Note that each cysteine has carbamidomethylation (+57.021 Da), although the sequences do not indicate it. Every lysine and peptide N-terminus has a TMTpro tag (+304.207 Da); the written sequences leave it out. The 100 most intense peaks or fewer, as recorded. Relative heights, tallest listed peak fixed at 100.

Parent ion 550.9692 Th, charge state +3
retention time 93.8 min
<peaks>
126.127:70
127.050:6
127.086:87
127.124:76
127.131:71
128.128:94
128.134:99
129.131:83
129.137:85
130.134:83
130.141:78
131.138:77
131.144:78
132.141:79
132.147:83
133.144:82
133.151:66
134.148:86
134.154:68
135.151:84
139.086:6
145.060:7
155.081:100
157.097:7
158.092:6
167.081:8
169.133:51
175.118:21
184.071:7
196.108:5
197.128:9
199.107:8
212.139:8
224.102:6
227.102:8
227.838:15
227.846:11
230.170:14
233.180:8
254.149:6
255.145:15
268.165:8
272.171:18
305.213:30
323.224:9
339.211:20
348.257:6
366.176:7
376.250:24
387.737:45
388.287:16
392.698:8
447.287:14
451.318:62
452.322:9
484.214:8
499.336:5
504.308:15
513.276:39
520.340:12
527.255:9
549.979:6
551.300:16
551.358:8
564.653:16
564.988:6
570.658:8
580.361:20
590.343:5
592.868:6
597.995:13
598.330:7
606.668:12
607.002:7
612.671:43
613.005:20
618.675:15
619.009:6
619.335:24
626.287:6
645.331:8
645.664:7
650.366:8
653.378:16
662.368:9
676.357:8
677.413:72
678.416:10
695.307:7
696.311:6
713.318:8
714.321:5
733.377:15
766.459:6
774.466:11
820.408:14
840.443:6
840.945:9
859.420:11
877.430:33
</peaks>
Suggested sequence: AAGDGGSGPPEK
ID confidence: 99%
Modifications: only the fixed ones; Calculated monoisotopic mass: 1649.8870 Da; Cleavages seen: 11 of 11; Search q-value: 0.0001; Protein match: E3 ubiquitin-protein ligase BRE1B (RNF40, O75150); Organism: Homo sapiens; Precursor neutral mass: 1649.886 Da; Order not shown by the fragments: none
Peak labels:
126.127  tag reporter
127.124  tag reporter
127.131  tag reporter
128.128  tag reporter
128.134  tag reporter
129.131  tag reporter
129.137  tag reporter
130.134  tag reporter
130.141  tag reporter
131.138  tag reporter
131.144  tag reporter
132.141  tag reporter
132.147  tag reporter
133.144  tag reporter
133.151  tag reporter
134.148  tag reporter
134.154  tag reporter
135.151  tag reporter
305.213  cleaved tag
339.211  y3(2+)
348.257  a1
376.250  b1
387.737  y4(2+)
447.287  b2
451.318  y1
452.322  y1+i
504.308  b3
580.361  y2
619.335  b4
676.357  b5
677.413  y3
678.416  y3+i
733.377  b6
774.466  y4
820.408  b7
859.420  b8-H2O
877.430  b8

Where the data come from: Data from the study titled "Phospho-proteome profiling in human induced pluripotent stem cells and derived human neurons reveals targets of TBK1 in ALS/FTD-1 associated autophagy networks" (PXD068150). This sample is of Homo sapiens origin. Sample details: method: TMTpro 18-plex, Orbitrap HCD MS2. The proteins underwent trypsin digestion. Peptide fragmentation: HCD.